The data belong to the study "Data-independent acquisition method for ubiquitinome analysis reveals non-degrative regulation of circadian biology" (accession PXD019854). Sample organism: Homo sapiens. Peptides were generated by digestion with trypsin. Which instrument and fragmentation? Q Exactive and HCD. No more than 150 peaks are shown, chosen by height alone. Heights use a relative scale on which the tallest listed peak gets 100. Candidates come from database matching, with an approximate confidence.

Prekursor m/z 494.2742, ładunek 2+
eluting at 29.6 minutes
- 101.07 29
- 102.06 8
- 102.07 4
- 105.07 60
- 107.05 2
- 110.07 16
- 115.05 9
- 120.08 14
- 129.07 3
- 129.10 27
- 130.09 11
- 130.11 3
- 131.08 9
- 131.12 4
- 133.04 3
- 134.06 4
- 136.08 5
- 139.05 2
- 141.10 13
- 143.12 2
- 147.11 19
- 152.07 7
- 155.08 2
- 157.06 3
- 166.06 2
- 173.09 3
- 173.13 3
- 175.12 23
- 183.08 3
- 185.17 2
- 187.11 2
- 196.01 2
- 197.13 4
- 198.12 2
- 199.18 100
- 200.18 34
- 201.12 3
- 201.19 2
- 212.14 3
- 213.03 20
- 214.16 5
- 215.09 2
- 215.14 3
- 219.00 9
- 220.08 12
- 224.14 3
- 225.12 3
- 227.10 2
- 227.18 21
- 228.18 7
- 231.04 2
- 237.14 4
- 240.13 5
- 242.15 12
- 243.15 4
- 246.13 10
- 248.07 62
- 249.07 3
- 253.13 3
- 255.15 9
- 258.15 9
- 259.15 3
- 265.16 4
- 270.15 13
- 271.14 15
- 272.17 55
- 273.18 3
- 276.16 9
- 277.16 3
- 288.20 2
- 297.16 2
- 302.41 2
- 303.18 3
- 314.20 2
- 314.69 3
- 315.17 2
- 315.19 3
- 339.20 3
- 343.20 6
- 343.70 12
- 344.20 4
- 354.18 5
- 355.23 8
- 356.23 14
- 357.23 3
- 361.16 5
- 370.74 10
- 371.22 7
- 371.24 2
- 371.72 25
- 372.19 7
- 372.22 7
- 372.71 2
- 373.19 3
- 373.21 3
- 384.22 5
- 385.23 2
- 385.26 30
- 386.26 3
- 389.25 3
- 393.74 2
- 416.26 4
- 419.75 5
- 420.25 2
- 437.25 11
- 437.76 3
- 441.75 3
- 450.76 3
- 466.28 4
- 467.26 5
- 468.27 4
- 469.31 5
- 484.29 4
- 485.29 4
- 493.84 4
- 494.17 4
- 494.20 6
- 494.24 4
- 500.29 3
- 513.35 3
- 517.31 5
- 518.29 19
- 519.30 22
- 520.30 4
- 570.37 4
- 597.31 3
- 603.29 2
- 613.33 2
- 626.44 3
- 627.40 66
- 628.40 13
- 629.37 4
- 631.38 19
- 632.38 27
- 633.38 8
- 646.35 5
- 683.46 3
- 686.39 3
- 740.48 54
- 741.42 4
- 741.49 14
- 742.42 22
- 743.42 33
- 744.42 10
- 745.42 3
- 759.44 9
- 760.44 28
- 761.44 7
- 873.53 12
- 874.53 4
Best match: SC[Carbamidomethyl]IK[GG]IPR
Conf.: 99%
Molecular formula: C41H74N14O12S; Calculated monoisotopic mass: 986.5331 Da; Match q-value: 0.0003; Source protein: Zinc finger FYVE domain-containing protein 16 (ZFYVE16, Q7Z3T8); Location: 1254-1260; Organism: Homo sapiens
Ions assigned:
175.12  y1 +R
272.17  y2 +P
385.26  y3 +I
627.40  y4 +K[GG]
314.20  y4++
740.48  y5 +I
370.74  y5++
450.76  y6++ +C[Carbamidomethyl]
248.07  b2 +SC[Carbamidomethyl]
361.16  b3 +I
603.29  b4 +K[GG]
255.15  y2-NH3
220.08  a2
469.31  int(IK[GG]I)
133.04  imm. C(cam)
249.07  b2 iso1
273.18  y2 iso1
371.24  y5++ iso1
386.26  y3 iso1
628.40  y4 iso1
741.49  y5 iso1